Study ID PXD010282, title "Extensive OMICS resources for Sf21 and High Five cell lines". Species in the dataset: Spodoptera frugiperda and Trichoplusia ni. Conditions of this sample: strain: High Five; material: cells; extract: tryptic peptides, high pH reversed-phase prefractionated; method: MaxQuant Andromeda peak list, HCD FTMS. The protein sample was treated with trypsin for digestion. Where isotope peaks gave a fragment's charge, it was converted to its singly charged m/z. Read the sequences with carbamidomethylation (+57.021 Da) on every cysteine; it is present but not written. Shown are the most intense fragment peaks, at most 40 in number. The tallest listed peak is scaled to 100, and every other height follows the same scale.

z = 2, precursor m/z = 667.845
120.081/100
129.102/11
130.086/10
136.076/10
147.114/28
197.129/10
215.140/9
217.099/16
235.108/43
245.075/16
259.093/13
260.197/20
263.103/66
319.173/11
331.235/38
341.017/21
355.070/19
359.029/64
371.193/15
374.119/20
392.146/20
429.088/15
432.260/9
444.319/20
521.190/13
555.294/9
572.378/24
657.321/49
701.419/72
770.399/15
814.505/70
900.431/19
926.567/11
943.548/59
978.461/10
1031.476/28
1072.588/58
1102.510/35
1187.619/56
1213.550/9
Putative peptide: FDEELEQIALK
How sure: 99%
Mods: none; Molecular formula: C60H95N13O21; Monoisotopic mass: 1333.6765 Da; Share of listed intensity explained: 68%; Bonds covered: 10 of 10; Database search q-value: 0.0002; Protein match: Translation machinery-associated protein 16 homolog (LOC113494576, A0A7E5VKF7); Precursor neutral mass: 1333.675 Da; Order not fixed by the main ion series: none
Assigned peaks: 120.081 = immonium F, 129.102 = y1-H2O, 130.086 = y1-NH3, 147.114 = y1, 235.108 = a2, 245.075 = internal DE, 259.093 = internal EE, 260.197 = y2, 263.103 = b2, 331.235 = y3, 371.193 = internal LEQ, 374.119 = internal DEE, 392.146 = b3, 444.319 = y4, 521.190 = b4, 572.378 = y5, 701.419 = y6, 814.505 = y7, 943.548 = y8, 1072.588 = y9, 1187.619 = y10